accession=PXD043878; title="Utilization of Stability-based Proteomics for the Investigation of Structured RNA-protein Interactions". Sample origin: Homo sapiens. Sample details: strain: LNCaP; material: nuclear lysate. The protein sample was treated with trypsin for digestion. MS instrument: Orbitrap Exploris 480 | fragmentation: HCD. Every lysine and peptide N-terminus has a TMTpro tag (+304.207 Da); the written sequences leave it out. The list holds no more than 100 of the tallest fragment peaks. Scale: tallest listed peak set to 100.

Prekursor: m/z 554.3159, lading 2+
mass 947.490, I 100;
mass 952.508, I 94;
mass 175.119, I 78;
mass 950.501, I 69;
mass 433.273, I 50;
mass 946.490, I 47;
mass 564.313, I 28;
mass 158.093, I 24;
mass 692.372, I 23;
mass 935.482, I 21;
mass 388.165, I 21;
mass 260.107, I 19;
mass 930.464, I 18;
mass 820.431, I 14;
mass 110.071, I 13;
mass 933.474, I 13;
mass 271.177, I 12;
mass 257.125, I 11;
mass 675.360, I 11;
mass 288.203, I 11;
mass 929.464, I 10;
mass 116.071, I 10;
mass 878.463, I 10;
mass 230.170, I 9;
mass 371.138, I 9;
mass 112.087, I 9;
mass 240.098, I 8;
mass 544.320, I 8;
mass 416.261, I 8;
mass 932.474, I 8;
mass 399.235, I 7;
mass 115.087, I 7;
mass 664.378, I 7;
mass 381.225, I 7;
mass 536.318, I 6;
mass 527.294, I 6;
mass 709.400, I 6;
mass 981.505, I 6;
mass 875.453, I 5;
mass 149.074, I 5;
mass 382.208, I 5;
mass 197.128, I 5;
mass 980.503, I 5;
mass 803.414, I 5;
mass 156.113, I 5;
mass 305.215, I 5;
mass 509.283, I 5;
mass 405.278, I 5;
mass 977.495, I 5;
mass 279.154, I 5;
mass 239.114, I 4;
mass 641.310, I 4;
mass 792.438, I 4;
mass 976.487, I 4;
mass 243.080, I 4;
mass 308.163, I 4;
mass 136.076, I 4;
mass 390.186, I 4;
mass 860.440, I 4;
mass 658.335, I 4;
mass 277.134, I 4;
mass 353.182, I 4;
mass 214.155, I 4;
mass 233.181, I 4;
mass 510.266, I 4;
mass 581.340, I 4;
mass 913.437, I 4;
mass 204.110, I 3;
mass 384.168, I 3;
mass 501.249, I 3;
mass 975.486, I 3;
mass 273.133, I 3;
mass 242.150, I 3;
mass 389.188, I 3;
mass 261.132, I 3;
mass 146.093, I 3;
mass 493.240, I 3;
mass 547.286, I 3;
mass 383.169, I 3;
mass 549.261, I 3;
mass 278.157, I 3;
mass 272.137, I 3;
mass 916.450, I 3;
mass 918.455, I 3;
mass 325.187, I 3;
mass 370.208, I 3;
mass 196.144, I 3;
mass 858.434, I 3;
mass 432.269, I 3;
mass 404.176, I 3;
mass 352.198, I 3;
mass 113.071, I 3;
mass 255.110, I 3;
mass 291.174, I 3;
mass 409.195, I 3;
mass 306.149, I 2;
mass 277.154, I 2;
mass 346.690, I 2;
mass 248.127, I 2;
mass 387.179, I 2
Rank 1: GCVQQLR
Match probability: 0.85
Also possible: anything else, probability 0.15
Elemental formula: C40[13C]7H83N13[15N]2O13S; Calculated monoisotopic mass: 1106.6191 Da; Precursor mass error: -1.7 ppm; Explained intensity: 24%; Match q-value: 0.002
Fragment matches:
- 175.12: y1
- 288.20: y2
- 416.26: y3
- 544.32: y4
- 564.31: b3
- 692.37: b4
- 820.43: b5
- 158.09: y1-NH3
- 271.18: y2-NH3
- 399.24: y3-NH3
- 527.29: y4-NH3
- 536.32: a3
- 664.38: a4
- 792.44: a5
- 370.21: int. QQL
- 112.09: immonium R-NH3
- 305.22: cleaved tag